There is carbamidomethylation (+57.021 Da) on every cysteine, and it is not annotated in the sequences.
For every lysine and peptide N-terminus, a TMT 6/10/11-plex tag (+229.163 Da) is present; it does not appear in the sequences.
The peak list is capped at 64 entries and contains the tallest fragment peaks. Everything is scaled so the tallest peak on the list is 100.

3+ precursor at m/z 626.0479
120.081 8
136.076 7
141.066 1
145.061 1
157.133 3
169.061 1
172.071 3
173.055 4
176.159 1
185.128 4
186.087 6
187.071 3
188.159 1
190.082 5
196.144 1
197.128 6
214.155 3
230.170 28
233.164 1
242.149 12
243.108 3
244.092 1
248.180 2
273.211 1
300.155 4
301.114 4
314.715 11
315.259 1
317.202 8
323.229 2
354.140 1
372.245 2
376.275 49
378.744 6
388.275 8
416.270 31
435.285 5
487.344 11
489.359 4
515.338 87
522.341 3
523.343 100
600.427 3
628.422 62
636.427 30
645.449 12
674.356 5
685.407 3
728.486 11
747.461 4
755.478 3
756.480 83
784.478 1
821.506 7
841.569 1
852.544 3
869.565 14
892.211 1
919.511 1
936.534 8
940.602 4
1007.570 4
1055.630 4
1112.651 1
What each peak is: 376.275 [y1] | 523.343 [y2] | 636.427 [y3] | 821.506 [y5] | 936.534 [y6] | 1007.570 [y7] | 317.202 [b1] | 416.270 [b2] | 515.338 [b3] | 628.422 [b4] | 756.480 [b5] | 869.565 [b6] | 940.602 [b7] | 1055.630 [b8] | 1112.651 [b9] | 747.461 [y4-NH3] | 919.511 [y6-NH3] | 852.544 [b6-NH3] | 388.275 [a2] | 487.344 [a3] | 600.427 [a4] | 728.486 [a5] | 841.569 [a6] | 145.061 [int(DG-CO)] | 157.133 [int(LA-CO)] | 173.055 [int(DG)] | 185.128 [int(LA)] | 186.087 [int(GQ)] | 187.071 [int(AD)] | 214.155 [int(LQ-CO)] | 242.149 [int(LQ)] | 244.092 [int(ADG)] | 300.155 [int(LAD)] | 301.114 [int(DGQ)] | 120.081 [immonium F] | 230.170 [tag ion]
Top hit: SVVLQLADGQIFK
Confidence: very high, 99%
Modified residues: only the fixed ones | Calculated mass: 1875.1235 Da | Error: -0.9 ppm | Matched intensity: 87% | Cleavages seen: 12 of 12 | Protein's organism: Homo sapiens

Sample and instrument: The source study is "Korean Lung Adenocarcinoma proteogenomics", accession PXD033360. Origin (species): Homo sapiens. Peptides were generated by digestion with trypsin. MS2 spectra: HCD, acquired on Q Exactive.